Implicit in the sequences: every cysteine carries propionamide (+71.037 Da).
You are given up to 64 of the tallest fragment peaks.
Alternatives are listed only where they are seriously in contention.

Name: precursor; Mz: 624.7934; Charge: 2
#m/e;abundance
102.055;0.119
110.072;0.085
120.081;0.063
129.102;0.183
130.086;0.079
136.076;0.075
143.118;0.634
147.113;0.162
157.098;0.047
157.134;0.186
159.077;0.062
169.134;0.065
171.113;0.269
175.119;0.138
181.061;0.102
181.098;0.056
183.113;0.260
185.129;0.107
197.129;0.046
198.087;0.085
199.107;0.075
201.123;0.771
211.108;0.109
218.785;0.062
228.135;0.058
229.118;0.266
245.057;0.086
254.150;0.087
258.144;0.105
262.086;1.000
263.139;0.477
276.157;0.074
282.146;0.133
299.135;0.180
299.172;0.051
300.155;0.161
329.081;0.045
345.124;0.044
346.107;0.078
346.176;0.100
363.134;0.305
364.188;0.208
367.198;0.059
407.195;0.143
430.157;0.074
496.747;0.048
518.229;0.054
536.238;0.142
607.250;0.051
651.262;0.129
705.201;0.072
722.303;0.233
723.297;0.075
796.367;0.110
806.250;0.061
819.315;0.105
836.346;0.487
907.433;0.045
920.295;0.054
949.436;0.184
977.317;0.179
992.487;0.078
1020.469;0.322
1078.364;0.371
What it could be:
1) EVALNADEMEK [99%]
PTMs: none
Precursor mass error: +1.5 ppm
Bonds covered: 9 of 10
Precursor neutral mass: 1247.572 Da
Ion assignments: {"147.113": "y1 +K", "276.157": "y2 +E", "407.195": "y3 +M", "536.238": "y4 +E", "651.262": "y5 +D", "722.303": "y6 +A", "836.346": "y7 +N", "949.436": "y8 +L", "1020.469": "y9 +A", "229.118": "b2 +EV", "300.155": "b3 +A", "129.102": "y1-H2O", "130.086": "y1-NH3", "258.144": "y2-H2O", "518.229": "y4-H2O", "819.315": "y7-NH3", "211.108": "b2-H2O", "282.146": "b3-H2O", "102.055": "a1", "201.123": "a2", "299.172": "int ALN", "430.157": "int NADE"}

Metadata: Digestion enzyme: trypsin. The instrument used was Q Exactive.